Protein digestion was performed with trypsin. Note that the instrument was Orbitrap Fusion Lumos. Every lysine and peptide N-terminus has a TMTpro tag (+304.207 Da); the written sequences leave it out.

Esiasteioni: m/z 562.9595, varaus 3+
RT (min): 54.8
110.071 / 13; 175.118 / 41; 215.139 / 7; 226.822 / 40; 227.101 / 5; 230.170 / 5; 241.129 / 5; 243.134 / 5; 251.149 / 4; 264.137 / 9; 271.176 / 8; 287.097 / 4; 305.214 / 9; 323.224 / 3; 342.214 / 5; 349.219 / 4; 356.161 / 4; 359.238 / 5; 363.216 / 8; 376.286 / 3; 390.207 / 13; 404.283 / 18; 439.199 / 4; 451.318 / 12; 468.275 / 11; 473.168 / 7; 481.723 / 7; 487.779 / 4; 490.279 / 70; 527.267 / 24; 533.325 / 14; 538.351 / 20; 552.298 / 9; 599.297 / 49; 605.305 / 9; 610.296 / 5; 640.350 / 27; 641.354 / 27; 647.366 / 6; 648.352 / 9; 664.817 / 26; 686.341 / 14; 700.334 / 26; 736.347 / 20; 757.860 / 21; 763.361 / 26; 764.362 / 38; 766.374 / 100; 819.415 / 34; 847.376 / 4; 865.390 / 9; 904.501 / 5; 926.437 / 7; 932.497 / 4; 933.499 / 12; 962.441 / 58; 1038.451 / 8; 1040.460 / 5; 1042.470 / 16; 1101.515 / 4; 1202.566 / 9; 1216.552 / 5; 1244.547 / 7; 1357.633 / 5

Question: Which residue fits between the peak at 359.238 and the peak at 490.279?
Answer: A residue mass of 131.040, that of methionine (M), matches the observed gap of 131.041.

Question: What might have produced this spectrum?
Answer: YTRPEMDMAIR
Reliability: 0.99

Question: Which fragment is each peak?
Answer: 490.28 = y4 | 962.44 = y8 | 599.30 = b7²⁺ | 175.12 = y1 | 664.82 = b8²⁺ | 700.33 = b9²⁺ | 736.35 = y6 | 468.28 = b1 | 1202.57 = y10-NH3 | 605.31 = y5 | 865.39 = y7 | 305.21 = whole tag | 363.22 = b3²⁺ | 271.18 = y2-NH3 | 473.17 = int PEMD | 481.72 = y8²⁺ | 610.30 = y10²⁺ | 342.21 = y3-NH3 | 359.24 = y3 | 847.38 = y7-H2O | 1101.52 = y9-NH3

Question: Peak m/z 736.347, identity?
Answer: The signal at m/z 736.347 corresponds to y6, namely the last 6 residues (MDMAIR), charge 1+.

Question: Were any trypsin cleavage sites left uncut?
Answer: Count: 0.

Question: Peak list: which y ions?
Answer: y1, y3, y4, y5, y6, y7, y8 and y10.

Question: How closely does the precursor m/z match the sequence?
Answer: Expected m/z 562.9591; deviation +0.8 ppm.